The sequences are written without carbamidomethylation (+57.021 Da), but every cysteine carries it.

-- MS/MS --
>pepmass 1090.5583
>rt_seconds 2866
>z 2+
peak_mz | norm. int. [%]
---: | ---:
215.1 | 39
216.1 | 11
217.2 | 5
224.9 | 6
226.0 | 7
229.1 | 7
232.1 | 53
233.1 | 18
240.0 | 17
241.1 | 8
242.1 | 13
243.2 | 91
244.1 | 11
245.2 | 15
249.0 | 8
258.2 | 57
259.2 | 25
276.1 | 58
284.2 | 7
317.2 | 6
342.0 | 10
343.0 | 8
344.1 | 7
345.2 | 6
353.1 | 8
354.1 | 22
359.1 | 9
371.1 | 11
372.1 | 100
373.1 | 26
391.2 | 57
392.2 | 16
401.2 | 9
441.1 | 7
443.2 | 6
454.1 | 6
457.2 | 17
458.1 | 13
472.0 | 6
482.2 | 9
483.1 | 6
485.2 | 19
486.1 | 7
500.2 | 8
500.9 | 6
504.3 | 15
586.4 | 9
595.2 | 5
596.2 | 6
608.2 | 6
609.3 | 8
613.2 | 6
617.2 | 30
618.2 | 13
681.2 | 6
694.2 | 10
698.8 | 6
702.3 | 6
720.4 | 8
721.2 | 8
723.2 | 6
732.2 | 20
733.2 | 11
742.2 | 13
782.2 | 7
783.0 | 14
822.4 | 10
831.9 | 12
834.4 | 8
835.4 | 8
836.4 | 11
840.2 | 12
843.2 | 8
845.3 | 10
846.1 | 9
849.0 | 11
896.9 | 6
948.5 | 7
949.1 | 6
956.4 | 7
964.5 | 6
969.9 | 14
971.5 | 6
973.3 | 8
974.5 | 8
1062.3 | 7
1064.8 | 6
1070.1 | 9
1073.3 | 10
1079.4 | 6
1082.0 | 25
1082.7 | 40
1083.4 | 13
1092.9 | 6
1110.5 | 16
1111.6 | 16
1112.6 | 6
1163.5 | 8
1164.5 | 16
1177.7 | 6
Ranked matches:
1. LEEIQETLNHQLDLIDEK [99%]
Formula: C94H154N24O35
Explained intensity: 39%
Bonds covered: 12 of 17
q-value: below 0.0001
Protein: HTH-type transcriptional regulator YfmP (yfmP, O06474)
Protein positions: 97-114
Protein's organism: Bacillus subtilis
Measured neutral mass: 2179.102 Da
Stretches of unproven order: L1-E2, T7-N9, H10-Q11, E17-K18
Marked peaks: 372.1 -> b3, 243.2 -> b2, 276.1 -> y2, 391.2 -> y3, 215.1 -> a2, 617.2 -> y5, 354.1 -> b3-18, 732.2 -> y6, 485.2 -> b4, 457.2 -> a4, 1110.5 -> y9, 392.2 -> y3 isotope, 504.3 -> y4, 742.2 -> b6, 618.2 -> y5 isotope, 733.2 -> y6 isotope, 845.3 -> y7, 613.2 -> b5, 596.2 -> b5-17, 595.2 -> b5-18

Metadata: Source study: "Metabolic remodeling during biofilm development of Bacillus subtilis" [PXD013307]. Sample species: Bacillus subtilis subsp. subtilis NCIB 3610 = ATCC 6051 = DSM 10. The sample: strain: NCIB 3610; material: pellicle biofilm cells; time: 28 h. The proteins had been digested by trypsin. Tandem mass spectra were obtained by HCD. Fragment masses are of low resolution, good to about 0.5 m/z.